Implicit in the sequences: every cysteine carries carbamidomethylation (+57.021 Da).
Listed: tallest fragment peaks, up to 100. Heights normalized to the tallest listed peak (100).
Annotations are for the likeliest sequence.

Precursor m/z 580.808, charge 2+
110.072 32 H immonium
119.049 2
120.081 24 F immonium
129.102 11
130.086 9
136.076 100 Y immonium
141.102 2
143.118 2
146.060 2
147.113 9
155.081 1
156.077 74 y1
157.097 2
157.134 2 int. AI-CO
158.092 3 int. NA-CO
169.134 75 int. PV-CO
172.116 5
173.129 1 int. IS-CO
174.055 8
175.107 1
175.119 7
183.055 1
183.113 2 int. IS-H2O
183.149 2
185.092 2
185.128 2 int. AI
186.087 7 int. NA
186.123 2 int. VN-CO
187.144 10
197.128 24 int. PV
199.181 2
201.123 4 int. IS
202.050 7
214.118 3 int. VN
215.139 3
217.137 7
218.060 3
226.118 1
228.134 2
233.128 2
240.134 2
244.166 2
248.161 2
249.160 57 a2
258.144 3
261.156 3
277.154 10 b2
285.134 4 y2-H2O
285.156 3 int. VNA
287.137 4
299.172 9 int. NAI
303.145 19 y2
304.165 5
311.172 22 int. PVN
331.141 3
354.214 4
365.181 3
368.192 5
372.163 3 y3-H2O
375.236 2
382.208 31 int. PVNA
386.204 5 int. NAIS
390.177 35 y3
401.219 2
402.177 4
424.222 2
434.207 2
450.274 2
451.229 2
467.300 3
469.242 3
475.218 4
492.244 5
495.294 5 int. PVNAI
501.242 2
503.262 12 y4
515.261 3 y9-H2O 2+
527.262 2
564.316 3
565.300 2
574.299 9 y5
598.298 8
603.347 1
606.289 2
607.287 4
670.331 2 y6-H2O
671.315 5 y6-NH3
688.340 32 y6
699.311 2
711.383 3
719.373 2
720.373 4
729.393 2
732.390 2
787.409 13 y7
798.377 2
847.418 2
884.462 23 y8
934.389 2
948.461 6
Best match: IYPVNAISFH (confidence 99%)
Modified residues: none
Intensity explained: 75%
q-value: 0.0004
Measured neutral mass: 1159.601 Da
Specificity: one end was not made by the enzyme
Stretches of unproven order: I1-Y2

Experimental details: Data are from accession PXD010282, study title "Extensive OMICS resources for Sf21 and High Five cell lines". The study's record names Spodoptera frugiperda and Trichoplusia ni. Experimental condition: strain: Sf21; material: cells; extract: tryptic peptides, high pH reversed-phase prefractionated; method: MaxQuant Andromeda peak list, HCD FTMS. Enzyme used for proteolysis: trypsin. The software merged each recognised isotope cluster into one peak at charge 1.